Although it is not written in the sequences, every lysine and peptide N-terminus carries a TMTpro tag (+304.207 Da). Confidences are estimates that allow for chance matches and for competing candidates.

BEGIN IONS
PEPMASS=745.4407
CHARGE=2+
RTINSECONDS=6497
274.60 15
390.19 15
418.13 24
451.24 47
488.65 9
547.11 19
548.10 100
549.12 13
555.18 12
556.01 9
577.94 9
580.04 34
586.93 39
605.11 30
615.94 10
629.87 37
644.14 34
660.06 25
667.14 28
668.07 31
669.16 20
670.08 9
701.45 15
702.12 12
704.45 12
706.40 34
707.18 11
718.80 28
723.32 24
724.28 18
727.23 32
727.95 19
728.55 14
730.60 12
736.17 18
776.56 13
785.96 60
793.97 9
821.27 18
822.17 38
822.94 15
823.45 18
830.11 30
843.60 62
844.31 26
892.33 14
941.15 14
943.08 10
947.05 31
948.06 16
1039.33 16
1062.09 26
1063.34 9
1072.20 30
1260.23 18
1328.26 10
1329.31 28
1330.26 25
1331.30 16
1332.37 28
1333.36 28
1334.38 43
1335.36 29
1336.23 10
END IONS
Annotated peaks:
y(1)	451.24
y(2)	580.04
y(6)	1072.20
y(4)	830.11
y(3)	667.14
b(3)	660.06
b(1)	418.13
b(2)	547.11
precursor-H2O++	736.17
b(6)	1039.33
a(1)	390.19
b(5)-H2O	892.33
y(5)	943.08
Rank 1: IELYSEK
Probability correct: 0.99
PTMs: only the fixed ones
Theoretical neutral mass: 1488.8685 Da
Error: -1.1 ppm
Cleavages seen: 6 of 6
Observed mass: 1488.867 Da
Residues the ladder does not order: none

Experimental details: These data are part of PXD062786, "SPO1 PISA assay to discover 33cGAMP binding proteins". The sample was obtained from Bacillus phage SPO1. Sample details: material: phage-infected cell lysate; extract: soluble protein after heat treatment (PISA); multiplexed conditions: buffer control, 3′3′-cGAMP 200 µM, 3′3′-cGG 200 µM; heat gradient 48–58 °C. enzyme=trypsin. The measurements used Orbitrap Eclipse as the mass spectrometer and CID for fragmentation. MS2 resolution: low (0.5 m/z tolerance).